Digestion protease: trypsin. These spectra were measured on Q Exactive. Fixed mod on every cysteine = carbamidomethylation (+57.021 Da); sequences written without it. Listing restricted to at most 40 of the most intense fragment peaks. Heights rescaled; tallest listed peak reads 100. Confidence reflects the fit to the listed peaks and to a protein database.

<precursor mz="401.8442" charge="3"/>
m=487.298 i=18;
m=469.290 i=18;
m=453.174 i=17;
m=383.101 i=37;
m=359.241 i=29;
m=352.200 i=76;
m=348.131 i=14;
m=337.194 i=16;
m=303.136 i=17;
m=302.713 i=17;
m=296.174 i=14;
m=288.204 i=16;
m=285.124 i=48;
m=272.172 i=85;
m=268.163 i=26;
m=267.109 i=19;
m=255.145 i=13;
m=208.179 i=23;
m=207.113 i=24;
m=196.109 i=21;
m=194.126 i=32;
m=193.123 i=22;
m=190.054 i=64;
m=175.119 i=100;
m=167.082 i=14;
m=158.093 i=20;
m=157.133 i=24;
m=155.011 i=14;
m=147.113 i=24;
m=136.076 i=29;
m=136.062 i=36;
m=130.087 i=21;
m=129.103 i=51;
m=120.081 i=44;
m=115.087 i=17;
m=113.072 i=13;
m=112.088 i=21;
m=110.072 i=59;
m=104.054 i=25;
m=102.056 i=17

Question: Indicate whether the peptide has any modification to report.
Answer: Yes. To report: phosphorylation on S7.

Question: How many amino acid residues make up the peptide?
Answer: Number of residues: 11.

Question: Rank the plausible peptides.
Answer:
#1 HEGEAGS(ph)PALR (99%)

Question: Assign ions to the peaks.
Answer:
immonium E	102.056
immonium H	110.072
immonium R-NH3	112.088
y1-NH3+	158.093
y1+	175.119
b2+	267.109
y2+	288.204
y3+	359.241
b4+	453.174

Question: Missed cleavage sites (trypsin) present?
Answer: Missed sites: 0.